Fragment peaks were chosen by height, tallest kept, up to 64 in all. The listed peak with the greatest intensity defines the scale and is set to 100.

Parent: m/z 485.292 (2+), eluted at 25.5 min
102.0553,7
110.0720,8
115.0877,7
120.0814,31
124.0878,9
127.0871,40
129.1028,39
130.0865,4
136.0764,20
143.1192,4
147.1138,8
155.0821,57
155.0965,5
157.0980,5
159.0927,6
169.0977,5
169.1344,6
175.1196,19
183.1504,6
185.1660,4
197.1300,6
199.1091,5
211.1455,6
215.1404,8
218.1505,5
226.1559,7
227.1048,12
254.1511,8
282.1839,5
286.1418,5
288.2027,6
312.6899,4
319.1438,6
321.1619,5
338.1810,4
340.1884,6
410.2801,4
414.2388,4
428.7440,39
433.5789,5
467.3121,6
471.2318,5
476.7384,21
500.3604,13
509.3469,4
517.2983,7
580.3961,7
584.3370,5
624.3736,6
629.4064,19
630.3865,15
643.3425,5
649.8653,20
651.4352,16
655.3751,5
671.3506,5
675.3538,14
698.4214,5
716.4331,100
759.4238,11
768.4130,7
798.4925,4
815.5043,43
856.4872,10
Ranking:
1. GPVTEVVIR (probable, 90%)
PTMs: none; Molecular formula: C43H76N12O13; Bonds covered: 4 of 8; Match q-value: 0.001; Source protein: Site-specific DNA-methyltransferase (adenine-specific) (GFC01_02170, A0A6N7IM94); Measured neutral mass: 968.569 Da; Residues whose order the peaks leave open: G1-P2, T4-V7
What each peak is: y1 = 175.1196, y2 = 288.2027, y6 = 716.4331, y7 = 815.5043, b2 = 155.0821, b3 = 254.1511, y6-H2O = 698.4214, a2 = 127.0871, a3 = 226.1559, immonium E = 102.0553

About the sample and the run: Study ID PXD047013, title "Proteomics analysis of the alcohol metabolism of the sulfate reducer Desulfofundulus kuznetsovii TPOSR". The sample is from Desulfofundulus sp. TPOSR. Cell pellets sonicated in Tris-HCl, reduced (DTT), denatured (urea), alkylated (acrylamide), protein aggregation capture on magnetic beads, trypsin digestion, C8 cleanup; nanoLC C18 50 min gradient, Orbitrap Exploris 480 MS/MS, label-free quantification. Sample details: strain: TPOSR (DSM 110707); genome: GCF_011393055.1; material: cells; treatment: lactate (20 mM) as electron donor; time: mid-exponential phase. Digested with trypsin. Instrument used: Orbitrap Exploris 480. Fragmentation used: HCD.